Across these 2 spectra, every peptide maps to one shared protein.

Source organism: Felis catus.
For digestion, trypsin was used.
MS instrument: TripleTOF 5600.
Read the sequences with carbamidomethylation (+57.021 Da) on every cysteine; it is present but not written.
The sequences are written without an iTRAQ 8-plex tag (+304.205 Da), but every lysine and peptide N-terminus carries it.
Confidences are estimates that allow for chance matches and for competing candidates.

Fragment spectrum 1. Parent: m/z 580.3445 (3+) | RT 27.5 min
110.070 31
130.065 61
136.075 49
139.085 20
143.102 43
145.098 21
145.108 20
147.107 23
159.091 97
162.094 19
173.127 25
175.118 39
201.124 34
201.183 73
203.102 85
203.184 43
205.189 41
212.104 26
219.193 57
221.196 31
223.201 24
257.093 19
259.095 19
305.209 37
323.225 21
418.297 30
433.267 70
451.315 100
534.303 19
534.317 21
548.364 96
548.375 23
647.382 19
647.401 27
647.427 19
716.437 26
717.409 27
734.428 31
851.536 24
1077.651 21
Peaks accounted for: 451.315 [y1]; 548.375 [y2]; 433.267 [b1]; 534.317 [b2]; 647.401 [b3]; 734.428 [b4]; 717.409 [b4-17]; 159.091 [imm. W]; 305.209 [whole tag]
Proposed sequence: QTLSWAVTPK (near certain)

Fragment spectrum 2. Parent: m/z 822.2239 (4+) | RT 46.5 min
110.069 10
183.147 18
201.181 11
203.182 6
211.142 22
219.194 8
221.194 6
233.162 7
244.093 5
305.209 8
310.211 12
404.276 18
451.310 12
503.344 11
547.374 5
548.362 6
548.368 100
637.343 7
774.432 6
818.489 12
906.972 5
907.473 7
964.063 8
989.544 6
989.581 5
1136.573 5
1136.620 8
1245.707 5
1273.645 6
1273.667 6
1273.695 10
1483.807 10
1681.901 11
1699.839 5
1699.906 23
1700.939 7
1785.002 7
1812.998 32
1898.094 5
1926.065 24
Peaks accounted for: 451.310 [y1]; 548.368 [y2]; 404.276 [b1]; 503.344 [b2]; 818.489 [b5]; 989.544 [b7]; 1136.620 [b8]; 1273.695 [b9]; 637.343 [b9^2]; 1483.807 [b11]; 1699.906 [b13]; 1812.998 [b14]; 1926.065 [b15]; 774.432 [y4-17]; 1898.094 [y14-18]; 1681.901 [b13-18]; 183.147 [internal PL-28]; 211.142 [internal PL]; 244.093 [internal QD]; 310.211 [internal PLV]; 110.069 [imm. H]; 305.209 [whole tag]
Proposed sequence: VVSLDGNFHPLSELIPLVFIQDPK (near certain)

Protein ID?
Alpha-2-macroglobulin (A2M, A0ABI7YCN6).

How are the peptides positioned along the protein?
VVSLDGNFHPLSELIPLVFIQDPK (137-160), QTLSWAVTPK (844-853).

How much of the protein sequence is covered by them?
The coverage comes to 34 of 1464 residues, or 2%.